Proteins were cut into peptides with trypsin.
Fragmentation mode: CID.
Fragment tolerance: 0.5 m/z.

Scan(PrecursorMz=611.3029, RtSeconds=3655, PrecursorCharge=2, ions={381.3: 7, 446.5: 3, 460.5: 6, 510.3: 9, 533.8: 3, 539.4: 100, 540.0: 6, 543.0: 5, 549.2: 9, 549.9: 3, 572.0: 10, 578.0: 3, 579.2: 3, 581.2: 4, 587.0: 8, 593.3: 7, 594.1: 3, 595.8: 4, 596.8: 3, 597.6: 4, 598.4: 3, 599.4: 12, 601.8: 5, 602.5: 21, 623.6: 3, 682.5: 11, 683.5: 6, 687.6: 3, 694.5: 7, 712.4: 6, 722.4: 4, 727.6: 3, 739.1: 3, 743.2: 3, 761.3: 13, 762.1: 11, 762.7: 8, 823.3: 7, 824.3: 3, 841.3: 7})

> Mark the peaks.
381.3  y3
510.3  y4
539.4  y9^2+
599.4  b6
602.5  prec-H2O^2+
694.5  b7-H2O
712.4  b7
722.4  y6

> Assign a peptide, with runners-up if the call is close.
GSPEEVLESFK 99%

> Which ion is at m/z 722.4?
The signal at m/z 722.4 corresponds to y6, namely the last 6 residues (VLESFK), charge 1+.

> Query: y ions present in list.
y3, y4, y6 and y9.

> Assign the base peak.
The ion at m/z 539.4 is y9^2+, corresponding to the last 9 residues (PEEVLESFK), charge 2+.